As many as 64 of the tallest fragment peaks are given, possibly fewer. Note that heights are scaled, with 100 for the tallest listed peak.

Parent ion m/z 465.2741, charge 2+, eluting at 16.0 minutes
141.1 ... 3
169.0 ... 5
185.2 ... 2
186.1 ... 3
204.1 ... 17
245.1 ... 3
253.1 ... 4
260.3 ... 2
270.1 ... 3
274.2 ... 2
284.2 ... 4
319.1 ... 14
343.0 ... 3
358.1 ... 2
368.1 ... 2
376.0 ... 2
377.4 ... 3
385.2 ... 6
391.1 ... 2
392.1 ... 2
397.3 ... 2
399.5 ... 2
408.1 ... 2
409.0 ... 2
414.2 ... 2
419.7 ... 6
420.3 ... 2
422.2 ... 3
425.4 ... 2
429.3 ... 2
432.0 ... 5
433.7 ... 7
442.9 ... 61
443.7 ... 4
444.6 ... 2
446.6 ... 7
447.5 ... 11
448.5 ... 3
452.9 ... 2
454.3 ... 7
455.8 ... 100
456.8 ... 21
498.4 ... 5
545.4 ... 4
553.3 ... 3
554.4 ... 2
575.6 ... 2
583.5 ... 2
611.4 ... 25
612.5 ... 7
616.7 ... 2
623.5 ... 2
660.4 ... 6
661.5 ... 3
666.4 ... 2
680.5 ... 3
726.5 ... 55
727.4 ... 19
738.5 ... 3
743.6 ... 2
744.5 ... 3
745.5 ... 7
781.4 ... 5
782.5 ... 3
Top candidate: IRDIIDK(cam)
Certainty: moderate
Precursor neutral mass: 928.534 Da
Annotation:
- 204.1: y1
- 319.1: y2
- 545.4: y4
- 660.4: y5
- 270.1: b2
- 385.2: b3
- 498.4: b4
- 611.4: b5
- 726.5: b6
- 186.1: y1-H2O
- 253.1: b2-NH3
- 455.8: precursor-H2O²⁺
- 612.5: b5 iso1
- 661.5: y5 iso1
- 727.4: b6 iso1

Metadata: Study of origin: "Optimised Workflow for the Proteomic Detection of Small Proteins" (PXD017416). Species: Bacillus subtilis subsp. subtilis str. 168. Sample conditions: strain: 168 trp+; material: cells (intracellular proteins); extract: Lys-C digest; method: LTQ Orbitrap Elite, CID. Ion dissociation was performed by CID. Fragments were measured at unit resolution, so match them within 0.5 m/z.